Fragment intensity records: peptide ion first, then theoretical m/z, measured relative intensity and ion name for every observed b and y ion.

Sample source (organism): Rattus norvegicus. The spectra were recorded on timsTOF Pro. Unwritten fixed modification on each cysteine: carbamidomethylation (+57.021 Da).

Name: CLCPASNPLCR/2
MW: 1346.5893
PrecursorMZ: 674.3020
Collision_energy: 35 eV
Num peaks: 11
274.122 100 b2
335.150 18 y2
434.153 25 b3
531.205 19 b4
545.286 67 y4
659.329 25 y5
746.361 29 y6
803.317 27 b7
817.398 12 y7
914.451 84 y8
1074.482 30 y9

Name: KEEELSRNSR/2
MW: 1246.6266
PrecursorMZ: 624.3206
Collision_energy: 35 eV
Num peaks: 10
258.145 63 b2
262.151 56 y2
387.187 49 b3
516.230 25 b4
619.327 100 y5
629.314 30 b5
732.411 6 y6
861.454 30 y7
872.447 56 b7
990.496 92 y8

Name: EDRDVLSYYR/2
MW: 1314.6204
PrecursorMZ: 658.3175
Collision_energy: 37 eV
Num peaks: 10
501.246 33 y3
516.205 47 b4
588.278 80 y4
615.273 79 b5
701.362 43 y5
728.357 100 b6
800.430 74 y6
815.389 71 b7
915.457 52 y7
1141.516 49 b9

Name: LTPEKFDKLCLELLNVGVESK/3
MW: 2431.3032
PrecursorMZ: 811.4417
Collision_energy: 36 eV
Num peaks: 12
519.277 61 y5
673.363 100 b11++
732.389 88 y7
737.884 65 b12++
831.425 57 b7
845.473 58 y8
858.964 29 y15++
957.524 52 b16++
958.557 36 y9
996.545 81 y17++
1087.599 56 y10
1109.593 81 y19++

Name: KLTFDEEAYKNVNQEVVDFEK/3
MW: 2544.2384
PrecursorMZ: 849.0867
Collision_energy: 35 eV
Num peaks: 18
423.224 25 y3
490.302 54 b4
538.251 43 y4
554.269 39 y9++
603.804 25 y10++
637.319 43 y5
670.330 100 b11++
736.388 36 y6
840.915 30 b14++
865.430 17 y7
905.436 31 b15++
906.444 44 y15++
954.971 23 b16++
993.489 14 y8
1107.532 32 y9
1200.074 41 b20++
1206.600 50 y10
1209.079 31 y20++

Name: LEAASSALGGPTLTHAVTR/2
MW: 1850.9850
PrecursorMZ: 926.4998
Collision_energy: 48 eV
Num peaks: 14
276.167 57 y2
314.171 35 b3
630.309 60 b7
684.379 38 y6
743.393 36 b8
797.463 55 y7
800.415 80 b9
857.436 55 b10
995.563 48 y9
1052.585 37 y10
1109.606 100 y11
1168.621 51 b13
1222.690 45 y12
1538.828 20 y16

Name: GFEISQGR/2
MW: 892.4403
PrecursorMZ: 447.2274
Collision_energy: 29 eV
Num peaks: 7
205.097 88 b2
334.140 79 b3
360.199 17 y3
447.224 54 b4
447.231 97 y4
560.315 99 y5
689.358 100 y6

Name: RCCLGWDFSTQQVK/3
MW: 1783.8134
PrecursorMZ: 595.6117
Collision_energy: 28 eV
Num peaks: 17
324.141 96 b5++
345.693 74 y6++
374.240 82 y3
417.181 96 b6++
474.694 64 b7++
502.298 49 y4
548.229 87 b8++
590.254 76 b4
603.346 45 y5
647.275 91 b5
690.378 100 y6
833.355 78 b6
837.446 79 y7
948.381 65 b7
952.473 51 y8
1138.553 11 y9
1195.574 28 y10

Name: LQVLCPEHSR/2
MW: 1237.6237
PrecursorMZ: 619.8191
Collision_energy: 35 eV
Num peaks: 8
242.150 60 b2
341.218 41 b3
399.210 100 y3
528.253 42 y4
625.305 70 y5
785.336 37 y6
898.420 47 y7
997.488 38 y8

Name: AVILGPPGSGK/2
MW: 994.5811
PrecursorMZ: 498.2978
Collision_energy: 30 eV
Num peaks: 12
284.197 19 b3
291.166 4 y3
348.188 1 y4
397.281 4 b4
445.241 18 y5
454.302 1 b5
542.293 52 y6
599.315 100 y7
712.399 58 y8
792.461 3 b9
825.483 24 y9
924.551 2 y10

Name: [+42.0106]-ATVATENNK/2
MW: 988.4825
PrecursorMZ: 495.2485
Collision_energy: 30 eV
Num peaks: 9
314.171 39 b3
385.208 23 b4
486.256 28 b5
605.289 35 y5
615.298 22 b6
676.326 100 y6
729.341 11 b7
843.384 19 b8
876.442 9 y8